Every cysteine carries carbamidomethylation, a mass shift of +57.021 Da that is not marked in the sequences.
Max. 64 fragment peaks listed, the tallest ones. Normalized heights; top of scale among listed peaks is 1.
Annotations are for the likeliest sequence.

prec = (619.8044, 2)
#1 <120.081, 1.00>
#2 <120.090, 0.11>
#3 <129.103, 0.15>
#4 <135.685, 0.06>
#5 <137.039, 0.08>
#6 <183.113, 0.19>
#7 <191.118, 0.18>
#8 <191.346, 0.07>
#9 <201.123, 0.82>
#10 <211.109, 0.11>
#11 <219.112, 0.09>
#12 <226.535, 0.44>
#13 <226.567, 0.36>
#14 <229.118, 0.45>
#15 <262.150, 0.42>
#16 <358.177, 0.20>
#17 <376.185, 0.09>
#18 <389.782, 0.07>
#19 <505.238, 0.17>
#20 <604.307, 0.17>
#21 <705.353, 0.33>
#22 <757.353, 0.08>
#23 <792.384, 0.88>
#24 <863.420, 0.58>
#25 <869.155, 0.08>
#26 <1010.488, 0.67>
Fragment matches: 262.150 -> y2 +SR | 505.238 -> y4 +QD | 604.307 -> y5 +V | 705.353 -> y6 +T | 792.384 -> y7 +S | 863.420 -> y8 +A | 1010.488 -> y9 +F | 229.118 -> b2 +EV | 376.185 -> b3 +F | 211.109 -> b2-H2O | 358.177 -> b3-H2O | 201.123 -> a2 | 191.118 -> FA-CO internal | 219.112 -> FA internal | 120.081 -> imm F
Likeliest peptide: EVFASTVQDSR
Certainty: 99%
PTMs: none
Formula: C52H83N15O20
Calculated mass: 1237.5939 Da
Precursor mass error: +0.3 ppm
Share of listed intensity explained: 78%
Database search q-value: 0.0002

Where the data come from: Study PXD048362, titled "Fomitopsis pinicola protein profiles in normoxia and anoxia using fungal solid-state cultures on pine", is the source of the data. The sample material stems from Fomitopsis pinicola. Proteins run briefly into SDS-PAGE, excised as a single band, trypsin digested; peptides analysed by LC-MS/MS on an Orbitrap (Q-Exactive HF / Exploris 480). The peptides come from proteins digested with trypsin. Data were collected on Orbitrap Exploris 480.